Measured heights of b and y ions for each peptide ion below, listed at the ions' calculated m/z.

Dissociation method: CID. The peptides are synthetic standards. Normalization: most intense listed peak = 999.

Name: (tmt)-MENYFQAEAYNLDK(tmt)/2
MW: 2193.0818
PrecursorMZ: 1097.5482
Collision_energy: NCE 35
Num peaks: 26
361.211 100 b1
376.276 999 y1
490.253 330 b2
491.303 180 y2
541.290 40 y7²⁺
604.387 619 y3
718.430 350 y4
767.360 539 b4
881.493 350 y5
914.428 410 b5
917.446 10 y13²⁺
952.530 729 y6
1042.487 819 b6
1081.573 320 y7
1113.524 330 b7
1152.610 470 y8
1242.566 589 b8
1280.668 260 y9
1313.603 370 b9
1427.737 559 y10
1476.667 250 b10
1590.710 350 b11
1703.794 110 b12
1704.843 180 y12
1818.821 749 b13
1833.886 60 y13

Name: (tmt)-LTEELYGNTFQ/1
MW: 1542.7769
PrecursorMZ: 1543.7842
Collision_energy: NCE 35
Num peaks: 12
444.302 30 b2
573.345 200 b3
702.387 639 b4
729.320 20 y6
815.471 849 b5
842.404 10 y7
978.535 999 b6
1035.556 420 b7
1149.599 809 b8
1201.537 20 y10
1250.647 659 b9
1397.715 769 b10

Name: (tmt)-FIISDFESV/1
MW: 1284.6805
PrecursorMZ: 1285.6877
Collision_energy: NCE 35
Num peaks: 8
377.239 70 b1
490.323 210 b2
603.407 300 b3
690.439 130 b4
805.466 999 b5
952.534 360 b6
1081.577 949 b7
1168.609 470 b8

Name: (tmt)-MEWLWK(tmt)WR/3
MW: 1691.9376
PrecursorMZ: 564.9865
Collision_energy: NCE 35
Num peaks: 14
175.119 70 y1
359.732 18 y3²⁺
361.198 105 y2
452.771 88 y4²⁺
490.253 368 b2
509.313 70 y5²⁺
602.353 701 y6²⁺
666.881 999 b6²⁺
676.333 228 b3
718.456 35 y3
759.920 333 b7²⁺
789.417 210 b4
904.535 53 y4
975.496 35 b5

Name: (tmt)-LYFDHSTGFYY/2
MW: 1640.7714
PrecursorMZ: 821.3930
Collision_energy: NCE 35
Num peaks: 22
343.254 160 b1
345.145 80 y2
453.240 60 b5²⁺
492.213 60 y3
496.756 70 b6²⁺
506.318 20 b2
547.279 70 b7²⁺
549.234 10 y4
575.790 200 b8²⁺
649.324 919 b9²⁺
653.386 40 b3
730.856 999 b10²⁺
737.314 20 y6
768.413 170 b4
874.373 50 y7
905.472 160 b5
992.504 120 b6
1093.552 40 b7
1136.468 10 y9
1150.573 30 b8
1297.641 40 b9
1299.532 20 y10

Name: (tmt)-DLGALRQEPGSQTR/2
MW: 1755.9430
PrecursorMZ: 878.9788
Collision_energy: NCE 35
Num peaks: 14
345.197 30 b1
586.340 20 b4
645.331 260 y6
650.342 10 y12²⁺
699.424 20 b5
706.884 999 y13²⁺
741.399 20 b12²⁺
774.374 10 y7
791.923 30 b13²⁺
855.525 30 b6
902.433 30 y8
983.584 20 b7
1112.626 150 b8
1582.839 10 b13

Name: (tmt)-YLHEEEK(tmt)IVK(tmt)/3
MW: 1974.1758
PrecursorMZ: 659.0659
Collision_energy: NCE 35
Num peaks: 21
376.276 333 y1
393.234 361 b1
473.347 583 y4²⁺
475.344 361 y2
506.318 333 b2
515.756 28 b6²⁺
537.868 361 y5²⁺
588.428 250 y3
602.389 416 y6²⁺
643.377 222 b3
666.911 250 y7²⁺
694.385 333 b7²⁺
735.440 999 y8²⁺
750.927 527 b8²⁺
772.419 250 b4
791.982 833 y9²⁺
800.461 444 b9²⁺
901.462 583 b5
945.686 55 y4
1030.504 194 b6
1203.771 28 y6

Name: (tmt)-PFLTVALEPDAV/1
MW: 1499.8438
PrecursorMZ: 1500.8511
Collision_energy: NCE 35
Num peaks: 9
474.291 20 b2
587.375 60 b3
688.423 120 b4
787.492 200 b5
858.529 400 b6
971.613 360 b7
1100.655 999 b8
1312.735 110 b10
1383.772 90 b11

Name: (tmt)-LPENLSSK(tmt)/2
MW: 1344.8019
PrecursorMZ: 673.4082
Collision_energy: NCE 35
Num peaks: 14
343.254 420 b1
376.276 40 y1
463.308 60 y2
502.285 60 y7²⁺
550.340 130 y3
569.350 80 b3
663.424 50 y4
683.393 30 b4
777.467 120 y5
796.477 50 b5
883.509 20 b6
906.509 20 y6
970.541 20 b7
1003.562 999 y7